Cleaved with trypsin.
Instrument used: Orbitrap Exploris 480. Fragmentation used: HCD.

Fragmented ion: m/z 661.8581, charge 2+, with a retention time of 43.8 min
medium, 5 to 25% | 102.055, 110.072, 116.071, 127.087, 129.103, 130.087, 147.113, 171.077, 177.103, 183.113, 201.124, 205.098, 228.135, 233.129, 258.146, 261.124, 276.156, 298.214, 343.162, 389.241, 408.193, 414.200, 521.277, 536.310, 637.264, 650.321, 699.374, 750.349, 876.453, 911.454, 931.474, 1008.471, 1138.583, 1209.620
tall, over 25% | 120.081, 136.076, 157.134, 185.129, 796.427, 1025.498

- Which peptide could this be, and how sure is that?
  IALNDPYFIEK - secure

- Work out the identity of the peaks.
  147.113 (y1 +K); 276.156 (y2 +E); 389.241 (y3 +I); 536.310 (y4 +F); 699.374 (y5 +Y); 796.427 (y6 +P); 911.454 (y7 +D); 1025.498 (y8 +N); 1138.583 (y9 +L); 1209.620 (y10 +A); 185.129 (b2 +IA); 298.214 (b3 +L); 129.103 (y1-H2O); 130.087 (y1-NH3); 258.146 (y2-H2O); 1008.471 (y8-NH3); 157.134 (a2); 228.135 (LN internal); 233.129 (PY-CO internal); 261.124 (PY internal); 343.162 (LND internal); 408.193 (PYF internal); 414.200 (ALND internal); 521.277 (PYFI internal); 650.321 (PYFIE internal); 102.055 (imm E); 120.081 (imm F); 136.076 (imm Y)

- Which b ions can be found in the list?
  b2 and b3.